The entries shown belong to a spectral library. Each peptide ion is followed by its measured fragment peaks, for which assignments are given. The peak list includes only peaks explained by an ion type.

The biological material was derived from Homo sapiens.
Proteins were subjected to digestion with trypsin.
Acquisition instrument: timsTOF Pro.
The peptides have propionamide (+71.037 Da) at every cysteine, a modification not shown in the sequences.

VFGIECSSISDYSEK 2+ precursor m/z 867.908
247.15 | 352 <b2>
304.17 | 319 <b3>
389.26 | 748 <a4>
417.25 | 273 <b4>
447.22 | 211 <internal FGIE>
546.29 | 388 <b5>
595.26 | 147 <y10²⁺>
641.28 | 146 <y5>
659.78 | 232 <y11²⁺>
720.34 | 226 <b6>
728.31 | 892 <y6>
818.37 | 196 <y14²⁺>
818.86 | 267 <y14²⁺ iso1>
841.40 | 149 <y7>
928.43 | 256 <y8>
1015.46 | 585 <y9>
1189.50 | 505 <y10>
1318.54 | 999 <y11>
1488.65 | 246 <y13>
Assignment confidence: 99%